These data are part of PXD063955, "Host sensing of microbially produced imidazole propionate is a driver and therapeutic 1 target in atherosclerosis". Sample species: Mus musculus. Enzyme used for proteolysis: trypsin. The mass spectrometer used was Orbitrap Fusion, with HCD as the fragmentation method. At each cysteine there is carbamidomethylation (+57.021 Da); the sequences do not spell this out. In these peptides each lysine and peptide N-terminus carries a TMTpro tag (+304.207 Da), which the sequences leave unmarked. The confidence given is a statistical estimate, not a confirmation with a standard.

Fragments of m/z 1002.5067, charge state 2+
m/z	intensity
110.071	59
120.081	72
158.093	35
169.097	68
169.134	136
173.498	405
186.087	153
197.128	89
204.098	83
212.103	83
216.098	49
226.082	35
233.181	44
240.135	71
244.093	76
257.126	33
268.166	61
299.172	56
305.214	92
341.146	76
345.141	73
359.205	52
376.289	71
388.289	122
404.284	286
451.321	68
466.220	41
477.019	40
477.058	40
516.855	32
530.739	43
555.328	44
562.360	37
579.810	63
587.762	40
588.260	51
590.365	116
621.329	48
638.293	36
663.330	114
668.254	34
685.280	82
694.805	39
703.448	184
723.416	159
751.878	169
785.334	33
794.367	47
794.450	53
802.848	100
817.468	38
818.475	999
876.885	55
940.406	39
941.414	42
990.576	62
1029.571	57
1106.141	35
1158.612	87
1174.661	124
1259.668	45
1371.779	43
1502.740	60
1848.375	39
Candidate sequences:
- VWLDPNETNEIANAN, 0.99
PTMs: only the fixed ones
Monoisotopic mass: 2002.9921 Da
Share of listed intensity explained: 44%
Source protein: Large ribosomal subunit protein eL19 (Rpl19, P84099)
Organism: Mus musculus
Precursor neutral mass: 2002.999 Da
Annotation:
110.071	59	?
120.081	72	?
158.093	35	?
169.097	68	?
169.134	136	?
173.498	405	?
186.087	153	y2-H2O
197.128	89	?
204.098	83	y2
212.103	83	?
216.098	49	?
226.082	35	?
233.181	44	?
240.135	71	?
244.093	76	?
257.126	33	internal-ANA
268.166	61	?
299.172	56	internal-IAN
305.214	92	tag ion
341.146	76	internal-PNE
345.141	73	internal-NET
359.205	52	?
376.289	71	a1
388.289	122	?
404.284	286	b1
451.321	68	?
466.220	41	?
477.019	40	?
477.058	40	?
516.855	32	?
530.739	43	?
555.328	44	?
562.360	37	?
579.810	63	?
587.762	40	?
588.260	51	?
590.365	116	b2
621.329	48	?
638.293	36	?
663.330	114	?
668.254	34	?
685.280	82	internal-PNETNE
694.805	39	?
703.448	184	b3
723.416	159	?
751.878	169	?
785.334	33	?
794.367	47	?
794.450	53	?
802.848	100	?
817.468	38	?
818.475	999	b4
876.885	55	?
940.406	39	?
941.414	42	?
990.576	62	?
1029.571	57	b6
1106.141	35	?
1158.612	87	b7
1174.661	124	?
1259.668	45	b8
1371.779	43	?
1502.740	60	b10
1848.375	39	?